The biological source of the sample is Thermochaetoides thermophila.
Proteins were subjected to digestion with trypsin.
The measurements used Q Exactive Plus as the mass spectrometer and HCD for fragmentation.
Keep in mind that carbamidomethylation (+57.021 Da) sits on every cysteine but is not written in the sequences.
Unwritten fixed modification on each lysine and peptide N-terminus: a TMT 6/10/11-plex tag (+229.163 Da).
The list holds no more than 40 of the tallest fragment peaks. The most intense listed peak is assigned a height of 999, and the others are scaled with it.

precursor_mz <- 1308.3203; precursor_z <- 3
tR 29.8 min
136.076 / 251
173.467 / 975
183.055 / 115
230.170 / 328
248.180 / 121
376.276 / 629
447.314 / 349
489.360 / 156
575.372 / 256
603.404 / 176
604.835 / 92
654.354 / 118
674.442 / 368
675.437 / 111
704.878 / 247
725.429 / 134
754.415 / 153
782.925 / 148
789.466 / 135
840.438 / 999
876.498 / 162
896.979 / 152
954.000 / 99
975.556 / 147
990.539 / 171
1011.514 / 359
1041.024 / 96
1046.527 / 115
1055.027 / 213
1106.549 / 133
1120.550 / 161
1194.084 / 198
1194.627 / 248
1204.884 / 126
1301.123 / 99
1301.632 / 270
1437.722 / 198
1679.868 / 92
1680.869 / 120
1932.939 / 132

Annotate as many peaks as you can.
y1 +K at 376.28, y2 +A at 447.31, y3 +Q at 575.37, y4 +V at 674.44, y5 +D at 789.47, y6 +S at 876.50, y7 +N at 990.54, y9 +GF at 1194.63, y11 +DQ at 1437.72, b5 at 725.43, b12++ at 654.35, b13++ +T at 704.88, b14++ +V at 754.42, b15++ +G at 782.93, b16 +D at 1679.87, b16++ at 840.44, b17++ +I at 896.98, b19++ +GG at 954.00, b20++ +D at 1011.51, b21++ +S at 1055.03, b22++ +M at 1120.55, b23++ +F at 1194.08, b25++ +VD at 1301.12, tag ion at 230.17, b25++ 13C at 1301.63, b16 13C at 1680.87

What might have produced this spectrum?
#1 GGPQRPGQTGAATVGDIGGDSMFVDQGFNSDVQAK	near certain, 99%

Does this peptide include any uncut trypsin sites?
No site was missed.

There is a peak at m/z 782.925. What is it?
The annotation at m/z 782.925 is b15++, which stands for the first 15 residues (GGPQRPGQTGAATVG), charge 2+.

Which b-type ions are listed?
b5, b12, b13, b14, b15, b16, b17, b19, b20, b21, b22, b23 and b25.